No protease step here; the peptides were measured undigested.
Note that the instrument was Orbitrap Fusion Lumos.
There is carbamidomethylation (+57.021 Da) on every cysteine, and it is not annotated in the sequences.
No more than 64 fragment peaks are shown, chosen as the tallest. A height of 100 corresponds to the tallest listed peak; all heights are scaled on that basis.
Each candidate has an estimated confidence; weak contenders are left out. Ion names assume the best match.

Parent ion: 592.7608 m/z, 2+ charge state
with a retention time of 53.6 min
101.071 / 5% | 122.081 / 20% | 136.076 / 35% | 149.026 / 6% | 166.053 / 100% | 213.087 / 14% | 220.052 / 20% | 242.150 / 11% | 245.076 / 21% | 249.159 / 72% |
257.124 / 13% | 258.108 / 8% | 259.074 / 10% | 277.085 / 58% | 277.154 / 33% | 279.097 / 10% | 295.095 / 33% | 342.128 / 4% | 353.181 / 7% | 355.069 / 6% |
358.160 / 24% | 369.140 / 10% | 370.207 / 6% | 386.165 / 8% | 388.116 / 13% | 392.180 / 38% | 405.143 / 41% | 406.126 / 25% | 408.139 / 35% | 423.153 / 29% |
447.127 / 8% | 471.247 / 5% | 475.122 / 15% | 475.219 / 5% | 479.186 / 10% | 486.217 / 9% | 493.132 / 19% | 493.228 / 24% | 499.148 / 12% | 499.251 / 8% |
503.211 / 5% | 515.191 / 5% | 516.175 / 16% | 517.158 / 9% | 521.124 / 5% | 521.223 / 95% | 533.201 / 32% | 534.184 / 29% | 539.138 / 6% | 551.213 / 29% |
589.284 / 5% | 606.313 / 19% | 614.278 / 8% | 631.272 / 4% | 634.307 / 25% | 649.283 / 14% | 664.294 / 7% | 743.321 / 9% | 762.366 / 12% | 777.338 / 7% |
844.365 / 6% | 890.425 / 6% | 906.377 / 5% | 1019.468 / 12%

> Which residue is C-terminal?
Methionine, M.

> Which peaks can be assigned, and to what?
166.05 y1, 295.10 y2, 423.15 y3, 551.21 y4, 664.29 y5, 277.15 b2, 392.18 b3, 521.22 b4, 634.31 b5, 762.37 b6, 890.43 b7, 1019.47 b8, 277.09 y2-H2O, 405.14 y3-H2O, 406.13 y3-NH3, 533.20 y4-H2O, 534.18 y4-NH3, 844.37 y7-CH4SO, 503.21 b4-H2O, 249.16 a2, 493.23 a4, 606.31 a5, 242.15 int. IQ, 245.08 int. DE, 257.12 int. QQ, 258.11 int. QE, 279.10 int. YD, 358.16 int. DEI, 370.21 int. IQQ, 386.17 int. QQE, 408.14 int. YDE, 486.22 int. DEIQ, 499.25 int. EIQQ, 101.07 imm Q, 136.08 imm Y

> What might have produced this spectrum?
IYDEIQQEM[Oxidation] (99%)